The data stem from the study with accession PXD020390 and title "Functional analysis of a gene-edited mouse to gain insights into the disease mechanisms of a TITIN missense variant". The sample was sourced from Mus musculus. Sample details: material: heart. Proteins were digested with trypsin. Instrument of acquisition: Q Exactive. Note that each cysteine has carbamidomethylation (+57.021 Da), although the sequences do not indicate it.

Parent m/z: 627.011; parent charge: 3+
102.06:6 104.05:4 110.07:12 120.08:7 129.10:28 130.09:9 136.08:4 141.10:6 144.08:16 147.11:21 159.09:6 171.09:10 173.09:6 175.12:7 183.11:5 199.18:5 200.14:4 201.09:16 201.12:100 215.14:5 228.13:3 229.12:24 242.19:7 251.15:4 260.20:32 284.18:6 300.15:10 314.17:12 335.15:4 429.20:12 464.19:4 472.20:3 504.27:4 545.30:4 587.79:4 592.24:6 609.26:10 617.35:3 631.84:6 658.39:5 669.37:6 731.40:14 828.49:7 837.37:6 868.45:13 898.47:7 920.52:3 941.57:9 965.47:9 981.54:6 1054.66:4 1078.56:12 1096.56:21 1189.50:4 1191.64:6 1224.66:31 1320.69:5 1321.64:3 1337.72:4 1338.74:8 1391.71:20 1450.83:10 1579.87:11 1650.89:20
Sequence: DIAEIIKDIHNLEDIK
How sure: 0.99
Molecular formula: C83H139N21O28 | Calculated mass: 1878.0098 Da | Cleavages seen: 13 of 15 | From protein: Laminin subunit gamma-1 (Lamc1, P02468) | Order not fixed by the main ion series: D1-I2, E13-D14
Peaks accounted for: imm(E) (102.06); imm(H) (110.07); y1-H2O (129.10); y1-NH3 (130.09); y1 (147.11); int. AE-CO (173.09); int. NL-CO (200.14); int. AE (201.09); a2 (201.12); int. NL (228.13); b2 (229.12); y2-H2O (242.19); int. IH (251.15); y2 (260.20); b3 (300.15); int. IAE (314.17); b4 (429.20); int. NLED (472.20); y4 (504.27); y5 (617.35); b11 2+ (631.84); y11 2+ (669.37); y6 (731.40); y7 (868.45); y8 (981.54); y9-H2O (1078.56); y9 (1096.56); y10 (1224.66); y12 (1450.83); y13 (1579.87); y14 (1650.89)